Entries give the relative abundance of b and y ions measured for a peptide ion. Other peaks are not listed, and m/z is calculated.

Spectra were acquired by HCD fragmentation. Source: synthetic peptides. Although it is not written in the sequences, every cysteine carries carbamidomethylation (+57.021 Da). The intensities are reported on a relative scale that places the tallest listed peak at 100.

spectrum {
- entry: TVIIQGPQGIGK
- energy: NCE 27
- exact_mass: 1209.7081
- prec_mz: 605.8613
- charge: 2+
"Peak m/z","rel. int.","Annotation"
"147.113","2","y1"
"201.123","100","b2"
"204.134","26","y2"
"314.207","81","b3"
"317.218","3","y3"
"374.240","11","y4"
"392.719","14","y8^2"
"427.292","17","b4"
"449.261","10","y9^2"
"505.803","18","y10^2"
"555.350","5","b5"
"599.351","20","y6"
"612.372","3","b6"
"656.373","94","y7"
"784.431","52","y8"
"894.504","2","b9"
"897.515","60","y9"
"1007.588","3","b10"
"1010.599","49","y10"
}

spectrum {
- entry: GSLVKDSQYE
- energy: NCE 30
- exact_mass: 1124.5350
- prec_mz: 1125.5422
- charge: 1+
"Peak m/z","rel. int.","Annotation"
"258.145","61","b3"
"311.124","6","y2"
"357.213","59","b4"
"600.335","81","b6"
"687.367","45","b7"
"769.336","100","y6"
"815.426","51","b8"
"868.405","24","y7"
"978.489","30","b9"
}

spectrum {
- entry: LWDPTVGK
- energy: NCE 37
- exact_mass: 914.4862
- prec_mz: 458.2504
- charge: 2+
"Peak m/z","rel. int.","Annotation"
"147.113","10","y1"
"204.134","38","y2"
"251.155","1","y5^2"
"300.171","11","b2"
"303.203","45","y3"
"404.250","17","y4"
"415.198","2","b3"
"501.303","100","y5"
"616.330","22","y6"
"802.409","7","y7"
}

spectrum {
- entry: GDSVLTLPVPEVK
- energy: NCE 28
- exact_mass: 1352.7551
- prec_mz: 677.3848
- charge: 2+
"Peak m/z","rel. int.","Annotation"
"147.113","3","y1"
"173.056","1","b2"
"246.181","5","y2"
"260.088","12","b3"
"359.156","13","b4"
"472.277","44","y4"
"571.345","2","y5"
"573.288","6","b6"
"668.398","100","y6"
"686.372","8","b7"
"781.482","25","y7"
"882.529","56","y8"
"995.614","40","y9"
"1094.682","2","y10"
}

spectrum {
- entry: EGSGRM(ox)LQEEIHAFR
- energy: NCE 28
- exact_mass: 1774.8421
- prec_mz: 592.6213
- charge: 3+
"Peak m/z","rel. int.","Annotation"
"175.119","10","y1"
"187.071","5","b2"
"265.645","50","y4^2"
"322.187","40","y2"
"374.176","6","b7^2"
"386.709","9","y6^2"
"393.224","48","y3"
"438.206","9","b8^2"
"451.230","9","y7^2"
"487.226","2","b5"
"502.727","12","b9^2"
"515.259","2","y8^2"
"530.283","100","y4"
"567.248","29","b10^2"
"571.801","4","y9^2"
"623.790","5","b11^2"
"634.261","4","b6"
"643.367","41","y5"
"645.319","1","y10^2"
"692.320","15","b12^2"
"723.370","1","y11^2"
"727.838","4","b13^2"
"747.345","9","b7"
"751.880","6","y12^2"
"772.410","29","y6"
"795.396","27","y13^2"
"801.372","5","b14^2"
"823.907","19","y14^2"
"875.404","9","b8"
"901.453","34","y7"
"1004.447","8","b9"
"1029.511","5","y8"
"1133.489","18","b10"
"1246.573","10","b11"
}

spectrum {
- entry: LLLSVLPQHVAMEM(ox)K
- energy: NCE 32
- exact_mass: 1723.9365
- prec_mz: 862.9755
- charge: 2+
"Peak m/z","rel. int.","Annotation"
"147.113","15","y1"
"227.175","78","b2"
"294.148","13","y2"
"340.259","19","b3"
"423.191","6","y3"
"427.292","15","b4"
"526.360","21","b5"
"543.757","24","y9^2"
"554.231","6","y4"
"600.299","15","y10^2"
"625.268","19","y5"
"693.349","8","y12^2"
"724.337","11","y6"
"749.891","13","y13^2"
"861.396","17","y7"
"989.454","5","y8"
"1086.507","100","y9"
"1199.591","39","y10"
"1298.660","5","y11"
"1385.692","17","y12"
"1498.776","4","y13"
}

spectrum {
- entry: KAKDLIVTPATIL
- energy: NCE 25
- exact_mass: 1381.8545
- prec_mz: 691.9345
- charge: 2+
"Peak m/z","rel. int.","Annotation"
"132.102","4","y1"
"200.139","2","b2"
"245.186","34","y2"
"328.234","3","b3"
"346.234","8","y3"
"435.276","2","b8^2"
"443.261","3","b4"
"483.803","2","b9^2"
"514.324","52","y5"
"519.321","20","b10^2"
"556.345","13","b5"
"569.845","100","b11^2"
"615.371","27","y6"
"626.387","90","b12^2"
"669.429","20","b6"
"714.440","3","y7"
"768.498","44","b7"
"827.524","2","y8"
"869.545","65","b8"
"966.598","1","b9"
"1037.635","17","b10"
"1138.683","35","b11"
"1251.767","3","b12"
"1254.767","1","y12"
}

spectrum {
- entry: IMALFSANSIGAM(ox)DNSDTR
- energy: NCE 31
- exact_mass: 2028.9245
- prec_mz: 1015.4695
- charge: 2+
"Peak m/z","rel. int.","Annotation"
"175.119","13","y1"
"245.132","50","b2"
"276.167","74","y2"
"316.169","100","b3"
"429.253","7","b4"
"478.226","6","y4"
"592.269","32","y5"
"707.295","14","y6"
"854.331","7","y7"
"925.368","9","y8"
"982.389","73","y9"
"1095.474","17","y10"
"1182.505","21","y11"
"1296.548","21","y12"
"1367.586","16","y13"
"1454.618","37","y14"
"1601.686","14","y15"
}

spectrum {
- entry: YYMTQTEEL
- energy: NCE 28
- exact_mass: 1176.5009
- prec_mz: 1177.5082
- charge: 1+
"Peak m/z","rel. int.","Annotation"
"327.134","100","b2"
"458.174","44","b3"
"491.235","16","y4"
"559.222","33","b4"
"619.293","21","y5"
"687.281","23","b5"
"720.341","15","y6"
"788.328","26","b6"
"917.371","21","b7"
"1046.414","19","b8"
}

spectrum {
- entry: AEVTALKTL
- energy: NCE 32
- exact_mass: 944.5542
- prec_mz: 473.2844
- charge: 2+
"Peak m/z","rel. int.","Annotation"
"132.102","7","y1"
"201.087","100","b2"
"233.150","9","y2"
"300.155","9","b3"
"323.710","2","y6^2"
"361.245","32","y3"
"401.203","5","b4"
"472.240","3","b5"
"474.329","14","y4"
"545.366","18","y5"
"585.324","1","b6"
"646.413","30","y6"
"745.482","12","y7"
"814.467","2","b8"
}

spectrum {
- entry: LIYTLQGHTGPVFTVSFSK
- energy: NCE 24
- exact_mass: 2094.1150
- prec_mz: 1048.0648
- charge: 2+
"Peak m/z","rel. int.","Annotation"
"468.245","100","y4"
"491.286","33","b4"
"668.361","33","y6"
"853.449","67","y16^2"
"926.509","67","b8"
"934.981","67","y17^2"
"1027.557","67","b9"
"1068.572","67","y10"
"1169.620","100","y11"
"1306.679","33","y12"
"1363.700","100","y13"
"1491.759","33","y14"
}

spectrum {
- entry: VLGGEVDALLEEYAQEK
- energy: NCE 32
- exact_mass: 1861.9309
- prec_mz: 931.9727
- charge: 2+
"Peak m/z","rel. int.","Annotation"
"147.113","11","y1"
"213.160","66","b2"
"270.181","17","b3"
"276.155","23","y2"
"327.203","13","b4"
"404.214","33","y3"
"456.245","59","b5"
"475.251","69","y4"
"555.314","13","b6"
"638.314","67","y5"
"670.341","11","b7"
"741.378","14","b8"
"767.357","52","y6"
"854.462","10","b9"
"882.439","2","y16^2"
"896.400","79","y7"
"967.546","2","b10"
"1009.484","100","y8"
"1096.589","2","b11"
"1122.568","53","y9"
"1193.605","41","y10"
"1225.631","2","b12"
"1308.632","74","y11"
"1407.700","32","y12"
"1536.743","6","y13"
"1593.764","6","y14"
"1650.786","34","y15"
}